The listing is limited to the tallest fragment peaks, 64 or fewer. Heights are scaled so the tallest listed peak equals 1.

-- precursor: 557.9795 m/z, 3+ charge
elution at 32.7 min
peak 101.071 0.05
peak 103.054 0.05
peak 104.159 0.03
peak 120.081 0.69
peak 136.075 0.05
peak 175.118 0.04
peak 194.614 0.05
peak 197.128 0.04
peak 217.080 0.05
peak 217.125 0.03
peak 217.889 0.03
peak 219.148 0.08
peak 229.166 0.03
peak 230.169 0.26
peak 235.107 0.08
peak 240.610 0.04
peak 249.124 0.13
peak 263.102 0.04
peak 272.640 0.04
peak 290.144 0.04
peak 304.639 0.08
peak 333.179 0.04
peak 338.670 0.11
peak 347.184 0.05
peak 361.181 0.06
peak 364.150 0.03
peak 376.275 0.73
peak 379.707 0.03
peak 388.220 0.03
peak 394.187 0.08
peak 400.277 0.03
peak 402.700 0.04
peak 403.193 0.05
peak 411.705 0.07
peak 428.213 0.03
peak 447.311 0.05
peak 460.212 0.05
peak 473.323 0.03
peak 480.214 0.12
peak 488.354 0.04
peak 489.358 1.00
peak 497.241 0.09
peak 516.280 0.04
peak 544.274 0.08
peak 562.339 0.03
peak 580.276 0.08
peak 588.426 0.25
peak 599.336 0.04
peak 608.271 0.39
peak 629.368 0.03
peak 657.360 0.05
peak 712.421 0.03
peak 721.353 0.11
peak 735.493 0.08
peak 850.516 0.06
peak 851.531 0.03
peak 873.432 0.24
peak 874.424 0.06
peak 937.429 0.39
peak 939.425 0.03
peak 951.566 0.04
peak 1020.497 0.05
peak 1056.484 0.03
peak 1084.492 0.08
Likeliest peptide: [TMT6plex]-CM[Oxidation]QLTDFVLK[TMT6plex]
Probability correct: 0.99
Lower-ranked matches: none found
Mods: a TMT 6/10/11-plex tag on the N-terminus, oxidation on M2 and a TMT 6/10/11-plex tag on K10
Molecular formula: C69[13C]8H128N14[15N]2O20S2
Mass error: +1.5 ppm
Intensity explained: 72%
Protein's organism: Gallus gallus
Residues whose order the peaks leave open: none
Peak assignments:
m/z 101.071: Imm-Q
m/z 120.081: Imm-F
m/z 217.080: int TD
m/z 230.169: intact tag
m/z 235.107: int DF-CO
m/z 263.102: int DF
m/z 333.179: b1
m/z 364.150: int TDF
m/z 376.275: y1
m/z 480.214: b2
m/z 489.358: y2
m/z 544.274: b3-CH4SO
m/z 580.276: a3
m/z 588.426: y3
m/z 608.271: b3
m/z 657.360: b4-CH4SO
m/z 721.353: b4
m/z 735.493: y4
m/z 850.516: y5
m/z 873.432: b6-CH4SO
m/z 937.429: b6
m/z 951.566: y6
m/z 1020.497: b7-CH4SO
m/z 1084.492: b7

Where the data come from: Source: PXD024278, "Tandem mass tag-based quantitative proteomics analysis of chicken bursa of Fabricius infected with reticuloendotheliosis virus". Taxon: Gallus gallus. Sample conditions: strain: specific-pathogen-free chicken; material: bursa of Fabricius; fraction: 5. The proteins had been digested by trypsin. Instrument = Q Exactive Plus; fragmentation = HCD.